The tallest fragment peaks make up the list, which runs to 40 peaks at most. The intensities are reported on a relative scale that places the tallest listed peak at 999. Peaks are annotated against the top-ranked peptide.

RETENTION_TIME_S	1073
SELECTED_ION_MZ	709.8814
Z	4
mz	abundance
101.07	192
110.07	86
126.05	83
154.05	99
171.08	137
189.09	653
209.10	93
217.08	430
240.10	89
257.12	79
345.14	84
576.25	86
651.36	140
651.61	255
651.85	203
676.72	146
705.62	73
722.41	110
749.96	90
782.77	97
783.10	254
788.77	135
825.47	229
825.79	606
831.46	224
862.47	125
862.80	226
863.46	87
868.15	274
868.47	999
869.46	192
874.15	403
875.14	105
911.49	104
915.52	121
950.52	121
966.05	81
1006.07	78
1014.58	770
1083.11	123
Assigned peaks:
749.96  y_13(2+)
915.52  y_16(2+)
966.05  y_17(2+)
1014.58  y_18(2+)
676.72  y_18(3+)
1083.11  y_19(2+)
722.41  y_19(3+)
788.77  y_21(3+)
831.46  y_22(3+)
874.15  y_23(3+)
217.08  b_2
345.14  b_3
1006.07  y_18-17(2+)
189.09  a_2
705.62  parent-17(4+)
209.10  internal-AH
257.12  internal-QQ
101.07  immonium Q
110.07  immonium H
Best match: SEQQQAHPTTTESELIAVRRDKLAK (0.90)
Chemical formula: C119H202N38O42 | Theoretical neutral mass: 2835.4839 Da | Matched intensity: 47% | Cleavages seen: 8 of 24 | Protein: Lysine--tRNA ligase (lysS, B2UQ97) | Order not shown by the fragments: S1-E2, Q5-A6, T10-E12, S13-K25

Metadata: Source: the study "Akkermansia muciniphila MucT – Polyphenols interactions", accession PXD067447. The material is from Akkermansia muciniphila ATCC BAA-835. Sample conditions: strain: MucT (ATCC BAA-835); material: cells; medium: basal medium; treatment: vehicle control; time: 12 h. Digestion protease: trypsin. Acquired on Orbitrap Exploris 480 with HCD.